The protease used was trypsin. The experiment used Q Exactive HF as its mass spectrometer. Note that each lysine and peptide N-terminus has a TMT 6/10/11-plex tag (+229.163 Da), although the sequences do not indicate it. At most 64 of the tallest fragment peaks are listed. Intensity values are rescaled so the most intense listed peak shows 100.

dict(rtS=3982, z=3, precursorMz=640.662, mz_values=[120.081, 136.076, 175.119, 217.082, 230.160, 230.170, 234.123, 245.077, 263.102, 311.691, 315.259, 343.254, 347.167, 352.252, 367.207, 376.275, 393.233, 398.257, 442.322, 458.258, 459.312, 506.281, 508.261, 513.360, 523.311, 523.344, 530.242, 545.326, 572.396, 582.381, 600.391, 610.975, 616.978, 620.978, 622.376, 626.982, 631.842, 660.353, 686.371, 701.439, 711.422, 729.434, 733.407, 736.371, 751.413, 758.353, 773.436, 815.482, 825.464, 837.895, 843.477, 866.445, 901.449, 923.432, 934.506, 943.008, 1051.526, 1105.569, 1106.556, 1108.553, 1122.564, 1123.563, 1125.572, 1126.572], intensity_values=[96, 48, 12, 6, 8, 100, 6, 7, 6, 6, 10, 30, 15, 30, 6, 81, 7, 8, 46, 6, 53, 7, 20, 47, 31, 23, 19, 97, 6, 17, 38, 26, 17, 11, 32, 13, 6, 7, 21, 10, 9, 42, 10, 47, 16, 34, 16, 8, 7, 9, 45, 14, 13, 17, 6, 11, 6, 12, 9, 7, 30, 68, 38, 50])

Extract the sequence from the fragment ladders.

For precursor m/z 640.662 and charge 3+: neutral mass 1918.964 Da.

y series, C-terminal residue first, counted from water plus a proton (19.018):
y1 376.275: +357.257 = K(+229.16)
y2 523.311: +147.036 = M(+15.99)
y3 686.371: +163.060 = Y
From: last y ion; to: whole peptide (MH+); difference: 1233.60 = a gap, not read here

From a start of one proton (1.007), the b ions read from the N-terminal end:
b1 343.254: +342.247 = L/I with the terminal +229.16
b2 442.322: +99.068 = V
b3 513.360: +71.038 = A
b4 600.391: +87.031 = S
b5 729.434: +129.043 = E
b6 843.477: +114.043 = N
b8 1105.569: +262.092 = perhaps D + F, or M + M (order unknown)

The complement of y 686.371 lies 129.04 from b 1105.569: E

What the steps support is LVASEN[262.092 Da]EYM[Oxidation]K; they leave the rest open. Any L could be I.

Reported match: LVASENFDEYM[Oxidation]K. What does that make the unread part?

Gap 262.092 -> FD (262.095)
Its calculated mass is 1918.975 Da, and the precursor gives 1918.964.

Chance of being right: 0.99
Peak annotations: 376.28 [y1], 523.31 [y2], 686.37 [y3], 343.25 [b1], 442.32 [b2], 513.36 [b3], 600.39 [b4], 729.43 [b5], 843.48 [b6], 1105.57 [b8], 459.31 [y2-CH4SO], 506.28 [y2-NH3], 622.38 [y3-CH4SO], 751.41 [y4-CH4SO], 866.45 [y5-CH4SO], 582.38 [b4-H2O], 711.42 [b5-H2O], 825.46 [b6-H2O], 315.26 [a1], 572.40 [a4], 701.44 [a5], 815.48 [a6], 120.08 [immonium F], 136.08 [immonium Y], 230.17 [whole tag]